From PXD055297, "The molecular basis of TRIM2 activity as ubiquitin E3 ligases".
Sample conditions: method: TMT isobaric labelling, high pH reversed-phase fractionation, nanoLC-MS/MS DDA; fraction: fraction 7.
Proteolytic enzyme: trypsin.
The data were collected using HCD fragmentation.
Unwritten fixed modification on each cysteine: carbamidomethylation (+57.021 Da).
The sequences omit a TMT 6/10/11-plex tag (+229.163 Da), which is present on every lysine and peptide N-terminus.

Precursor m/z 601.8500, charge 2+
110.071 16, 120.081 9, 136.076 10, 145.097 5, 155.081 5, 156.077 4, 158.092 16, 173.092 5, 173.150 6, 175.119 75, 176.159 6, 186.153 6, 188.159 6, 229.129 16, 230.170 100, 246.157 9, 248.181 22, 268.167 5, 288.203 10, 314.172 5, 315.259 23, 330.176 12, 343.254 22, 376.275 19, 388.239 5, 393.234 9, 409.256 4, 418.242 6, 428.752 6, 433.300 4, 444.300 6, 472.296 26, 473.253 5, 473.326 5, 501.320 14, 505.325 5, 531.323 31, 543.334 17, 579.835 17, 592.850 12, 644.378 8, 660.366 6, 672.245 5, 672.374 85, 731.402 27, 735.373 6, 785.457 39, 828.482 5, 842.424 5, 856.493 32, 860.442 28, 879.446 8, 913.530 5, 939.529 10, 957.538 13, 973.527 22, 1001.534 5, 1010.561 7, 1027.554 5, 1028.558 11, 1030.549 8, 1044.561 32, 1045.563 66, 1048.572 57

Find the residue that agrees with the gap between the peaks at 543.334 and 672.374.
It works out to 129.040, which fits glutamate (E) (residue mass 129.043).

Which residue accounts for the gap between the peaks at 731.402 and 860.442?
Observed 129.040, residue mass 129.043, matched to glutamate (E).

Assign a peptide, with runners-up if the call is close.
LEAELATAR (confident, 99%)

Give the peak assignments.
230.170 is whole tag | 672.374 is b4 | 175.119 is y1 | 785.457 is b5 | 856.493 is b6 | 531.323 is y5 | 860.442 is y8 | 731.402 is y7 | 472.296 is b2 | 315.259 is a1 | 343.254 is b1 | 543.334 is b3 | 158.092 is y1-NH3 | 229.129 is y2-NH3 | 957.538 is b7 | 592.850 is parent-H2O 2+ | 330.176 is y3-NH3 | 939.529 is b7-H2O | 246.157 is y2 | 644.378 is a4 | 1010.561 is b8-H2O | 418.242 is y4 | 444.300 is a2 | 660.366 is y6 | 314.172 is internal-AEL | 842.424 is y8-H2O | 173.092 is internal-AT | 145.097 is internal-AT-CO | 155.081 is internal-AT-H2O

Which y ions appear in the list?
y1, y2, y4, y5, y6, y7 and y8.

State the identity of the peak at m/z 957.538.
m/z 957.538 = b7; the first 7 residues (LEAELAT), charge 1+.